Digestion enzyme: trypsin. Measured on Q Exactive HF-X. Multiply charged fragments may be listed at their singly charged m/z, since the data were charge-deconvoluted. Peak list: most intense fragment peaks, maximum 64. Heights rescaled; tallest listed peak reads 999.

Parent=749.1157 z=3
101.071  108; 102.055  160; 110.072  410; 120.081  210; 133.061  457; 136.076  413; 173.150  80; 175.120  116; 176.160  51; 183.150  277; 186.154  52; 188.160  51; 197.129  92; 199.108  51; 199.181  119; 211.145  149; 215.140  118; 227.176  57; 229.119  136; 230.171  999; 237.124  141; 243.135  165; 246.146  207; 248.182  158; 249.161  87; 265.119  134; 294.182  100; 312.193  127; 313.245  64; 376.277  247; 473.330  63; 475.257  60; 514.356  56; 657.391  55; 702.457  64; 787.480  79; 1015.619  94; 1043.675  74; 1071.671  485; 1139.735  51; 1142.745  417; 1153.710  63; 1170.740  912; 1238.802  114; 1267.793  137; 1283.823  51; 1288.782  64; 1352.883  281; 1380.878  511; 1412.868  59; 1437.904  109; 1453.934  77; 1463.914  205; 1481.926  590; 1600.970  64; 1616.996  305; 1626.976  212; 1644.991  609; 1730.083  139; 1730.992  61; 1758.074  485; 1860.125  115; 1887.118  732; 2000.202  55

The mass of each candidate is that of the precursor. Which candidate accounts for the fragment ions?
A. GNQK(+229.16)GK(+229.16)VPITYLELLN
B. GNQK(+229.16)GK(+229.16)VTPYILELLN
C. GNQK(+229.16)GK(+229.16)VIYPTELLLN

A (GNQK(+229.16)GK(+229.16)VPITYLELLN). Number of matched b and y ions: 12 for A, 9 for B and 9 for C.

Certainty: 0.99
Fragment ions: intact tag 230.171 | b7 1170.740 | b13 1887.118 | b11 1644.991 | b10 1481.926 | b9 1380.878 | b6 1071.671 | b12 1758.074 | y1 133.061 | a7 1142.745 | immonium Y 136.076 | a11 1616.996 | a9 1352.883 | int. PI-CO 183.150 | b11-H2O 1626.976 | y2 246.146 | b10-H2O 1463.914 | int. LE 243.135 | immonium E 102.055 | int. PI 211.145 | int. TY-CO 237.124 | a12 1730.083 | b8 1267.793 | y2-NH3 229.119 | int. TY 265.119 | int. PIT 312.193 | int. LL-CO 199.181 | int. IT 215.140 | immonium Q 101.071 | int. PIT-H2O 294.182 | int. VP 197.129 | a10 1453.934 | a6 1043.675 | b7-NH3 1153.710 | int. PITY 475.257 | int. LL 227.176 | int. GK(+229.16)V 514.356 | b4 657.391 | b14 2000.202